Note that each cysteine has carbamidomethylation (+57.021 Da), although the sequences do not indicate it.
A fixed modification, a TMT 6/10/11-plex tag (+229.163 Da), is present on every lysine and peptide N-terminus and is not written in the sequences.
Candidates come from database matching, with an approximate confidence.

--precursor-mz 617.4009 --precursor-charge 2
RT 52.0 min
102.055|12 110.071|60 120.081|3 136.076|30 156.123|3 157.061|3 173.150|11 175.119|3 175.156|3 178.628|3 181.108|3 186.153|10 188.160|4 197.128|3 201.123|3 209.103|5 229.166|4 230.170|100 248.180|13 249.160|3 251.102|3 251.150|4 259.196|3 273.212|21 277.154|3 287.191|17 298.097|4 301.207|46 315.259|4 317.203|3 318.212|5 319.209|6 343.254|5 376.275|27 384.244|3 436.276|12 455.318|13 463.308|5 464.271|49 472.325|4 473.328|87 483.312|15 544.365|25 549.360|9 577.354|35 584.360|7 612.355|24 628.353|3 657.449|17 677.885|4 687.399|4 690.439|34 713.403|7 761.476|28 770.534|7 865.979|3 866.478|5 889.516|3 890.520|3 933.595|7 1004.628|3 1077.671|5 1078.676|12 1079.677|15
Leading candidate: AYILAPK (high, 99%)
Mods: only the fixed ones
Calculated mass: 1232.7898 Da
Error: -2.1 ppm
Matched intensity: 63%
Observed mass: 1232.787 Da
Stretches of unproven order: none
Fragment matches: 136.076 (immonium Y), 230.170 (cleaved tag), 249.160 (int. YI-CO), 273.212 (a1), 277.154 (int. YI), 301.207 (b1), 376.275 (y1), 436.276 (a2), 455.318 (y2-H2O), 464.271 (b2), 473.328 (y2), 544.365 (y3), 549.360 (a3), 577.354 (b3), 657.449 (y4), 690.439 (b4), 761.476 (b5), 770.534 (y5), 933.595 (y6)

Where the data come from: Digest: trypsin. Instrument: Q Exactive (fragmentation by HCD).